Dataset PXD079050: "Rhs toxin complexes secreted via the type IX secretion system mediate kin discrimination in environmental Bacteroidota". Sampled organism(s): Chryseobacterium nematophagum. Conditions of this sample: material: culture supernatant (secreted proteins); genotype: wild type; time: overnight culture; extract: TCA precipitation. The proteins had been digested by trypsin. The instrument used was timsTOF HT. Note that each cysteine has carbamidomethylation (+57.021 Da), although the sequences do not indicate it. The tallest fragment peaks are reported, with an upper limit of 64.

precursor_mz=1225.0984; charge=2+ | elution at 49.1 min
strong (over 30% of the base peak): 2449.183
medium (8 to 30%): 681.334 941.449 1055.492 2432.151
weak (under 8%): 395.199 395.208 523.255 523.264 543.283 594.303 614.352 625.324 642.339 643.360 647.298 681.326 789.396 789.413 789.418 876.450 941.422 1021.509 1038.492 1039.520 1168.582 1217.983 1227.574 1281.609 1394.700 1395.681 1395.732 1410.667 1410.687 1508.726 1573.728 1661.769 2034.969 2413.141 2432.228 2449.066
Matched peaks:
y3 395.208
y4 523.264
y5 594.303
y6 681.334
y8 941.449
y9 1055.492
y10 1168.582
y12 1410.667
y13 1573.728
y17 2034.969
b5 543.283
b6 642.339
b7 789.413
b8 876.450
b9 1039.520
b11 1281.609
b12 1394.700
b13 1508.726
b6-NH3 625.324
b9-H2O 1021.509
a6 614.352
precursor 2449.183
Peptide matches:
  SDIVQVFSYNQINPYSAQGYR (0.99)
Chemical formula: C110H161N29O35
Calculated monoisotopic mass: 2448.1710 Da
Mass error: +4.6 ppm
Share of listed intensity explained: 78%
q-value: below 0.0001
Protein's organism: Chryseobacterium nematophagum
Measured neutral mass: 2448.182 Da